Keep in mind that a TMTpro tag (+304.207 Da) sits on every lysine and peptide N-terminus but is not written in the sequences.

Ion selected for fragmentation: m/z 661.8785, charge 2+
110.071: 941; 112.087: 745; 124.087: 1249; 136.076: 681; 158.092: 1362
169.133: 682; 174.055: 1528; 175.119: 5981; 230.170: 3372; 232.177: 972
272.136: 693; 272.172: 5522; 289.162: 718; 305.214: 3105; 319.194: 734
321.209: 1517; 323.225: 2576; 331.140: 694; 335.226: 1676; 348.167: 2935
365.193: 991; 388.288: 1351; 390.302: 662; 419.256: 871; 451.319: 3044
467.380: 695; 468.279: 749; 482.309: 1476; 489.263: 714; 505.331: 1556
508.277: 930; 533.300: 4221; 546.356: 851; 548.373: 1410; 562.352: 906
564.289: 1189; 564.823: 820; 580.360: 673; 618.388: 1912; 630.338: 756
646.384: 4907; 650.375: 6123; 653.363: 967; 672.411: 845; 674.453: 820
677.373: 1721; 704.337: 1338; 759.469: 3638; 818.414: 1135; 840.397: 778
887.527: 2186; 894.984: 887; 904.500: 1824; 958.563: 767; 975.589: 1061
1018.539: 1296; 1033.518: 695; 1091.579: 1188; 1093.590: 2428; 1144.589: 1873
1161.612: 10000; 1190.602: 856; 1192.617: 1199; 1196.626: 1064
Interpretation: NNIIQAW(+3.99)R (confidence 90%)
Modified residues: oxidation to kynurenine on W7
Elemental formula: C52[13C]7H96N16[15N]2O16
Theoretical neutral mass: 1321.7427 Da
Explained intensity: 35%
Backbone bonds with an ion: 7 of 7
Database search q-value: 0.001
Organism: Mus musculus
Measured neutral mass: 1321.742 Da
Stretches of unproven order: none
Annotated peaks: 175.119 -> y1 +R, 365.193 -> y2 +W(+3.99), 564.289 -> y4 +QA, 677.373 -> y5 +I, 904.500 -> y7 +NI, 419.256 -> b1 +N, 533.300 -> b2 +N, 646.384 -> b3 +I, 759.469 -> b4 +I, 887.527 -> b5 +Q, 958.563 -> b6 +A, 158.092 -> y1-NH3, 348.167 -> y2-NH3, 618.388 -> a3, 653.363 -> parent-NH3++, 112.087 -> imm(R-NH3), 305.214 -> cleaved tag

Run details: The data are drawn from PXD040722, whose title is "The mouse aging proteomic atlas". The biological material was derived from Mus musculus. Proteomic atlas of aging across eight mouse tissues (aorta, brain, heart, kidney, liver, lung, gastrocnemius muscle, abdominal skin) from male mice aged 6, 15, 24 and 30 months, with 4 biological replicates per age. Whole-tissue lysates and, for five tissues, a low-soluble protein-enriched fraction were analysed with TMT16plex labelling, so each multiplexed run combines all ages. Sample details: strain: C57BL/6J; genotype: wild type; mixed in run: ages 6, 15, 24 and 30 months. Protease used: trypsin. Instrument for these spectra: Orbitrap Fusion Lumos.